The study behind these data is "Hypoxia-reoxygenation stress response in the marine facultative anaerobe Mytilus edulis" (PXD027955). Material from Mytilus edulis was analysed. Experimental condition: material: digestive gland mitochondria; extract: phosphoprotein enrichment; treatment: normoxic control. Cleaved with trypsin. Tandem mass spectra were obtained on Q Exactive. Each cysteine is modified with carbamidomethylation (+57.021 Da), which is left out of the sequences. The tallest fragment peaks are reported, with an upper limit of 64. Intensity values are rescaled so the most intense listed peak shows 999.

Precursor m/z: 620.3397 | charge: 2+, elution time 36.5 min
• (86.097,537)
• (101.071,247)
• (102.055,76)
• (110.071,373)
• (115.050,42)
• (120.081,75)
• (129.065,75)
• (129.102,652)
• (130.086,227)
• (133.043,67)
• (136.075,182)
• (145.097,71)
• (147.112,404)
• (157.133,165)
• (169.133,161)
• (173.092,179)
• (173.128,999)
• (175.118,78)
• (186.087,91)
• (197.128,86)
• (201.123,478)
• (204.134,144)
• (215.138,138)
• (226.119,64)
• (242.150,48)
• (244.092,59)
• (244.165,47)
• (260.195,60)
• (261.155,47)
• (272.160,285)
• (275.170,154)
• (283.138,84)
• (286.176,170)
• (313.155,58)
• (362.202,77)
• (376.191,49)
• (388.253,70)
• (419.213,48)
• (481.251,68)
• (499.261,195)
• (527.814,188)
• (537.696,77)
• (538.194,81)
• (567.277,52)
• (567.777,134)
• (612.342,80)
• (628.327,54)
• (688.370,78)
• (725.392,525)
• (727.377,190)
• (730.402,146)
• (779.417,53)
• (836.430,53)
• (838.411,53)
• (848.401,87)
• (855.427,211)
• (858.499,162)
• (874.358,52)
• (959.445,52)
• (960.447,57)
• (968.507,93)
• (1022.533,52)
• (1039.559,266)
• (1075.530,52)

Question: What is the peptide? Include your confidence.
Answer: TVAIQDIHTNK, probability 99%

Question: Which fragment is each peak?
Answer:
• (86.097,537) imm. L/I
• (101.071,247) imm. Q
• (102.055,76) unknown
• (110.071,373) imm. H
• (115.050,42) unknown
• (120.081,75) unknown
• (129.065,75) unknown
• (129.102,652) y1-H2O
• (130.086,227) y1-NH3
• (133.043,67) unknown
• (136.075,182) unknown
• (145.097,71) unknown
• (147.112,404) y1
• (157.133,165) unknown
• (169.133,161) unknown
• (173.092,179) unknown
• (173.128,999) a2
• (175.118,78) unknown
• (186.087,91) unknown
• (197.128,86) unknown
• (201.123,478) b2
• (204.134,144) unknown
• (215.138,138) unknown
• (226.119,64) unknown
• (242.150,48) IQ internal
• (244.092,59) QD internal
• (244.165,47) a3
• (260.195,60) unknown
• (261.155,47) y2
• (272.160,285) b3
• (275.170,154) unknown
• (283.138,84) unknown
• (286.176,170) unknown
• (313.155,58) unknown
• (362.202,77) y3
• (376.191,49) unknown
• (388.253,70) unknown
• (419.213,48) y7-H2O 2+
• (481.251,68) y4-H2O
• (499.261,195) y4
• (527.814,188) unknown
• (537.696,77) unknown
• (538.194,81) unknown
• (567.277,52) unknown
• (567.777,134) unknown
• (612.342,80) y5
• (628.327,54) b6
• (688.370,78) unknown
• (725.392,525) unknown
• (727.377,190) y6
• (730.402,146) unknown
• (779.417,53) unknown
• (836.430,53) unknown
• (838.411,53) y7-NH3
• (848.401,87) unknown
• (855.427,211) y7
• (858.499,162) unknown
• (874.358,52) unknown
• (959.445,52) unknown
• (960.447,57) unknown
• (968.507,93) y8
• (1022.533,52) y9-NH3
• (1039.559,266) y9
• (1075.530,52) unknown

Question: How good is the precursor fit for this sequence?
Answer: The expected m/z is 620.3382, making the error +2.4 ppm.

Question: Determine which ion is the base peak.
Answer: The ion observed at m/z 173.128 is a2. It represents the first 2 residues (TV), charge 1+, minus CO.

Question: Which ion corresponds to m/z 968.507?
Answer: m/z 968.507 is y8: the last 8 residues (IQDIHTNK), charge 1+.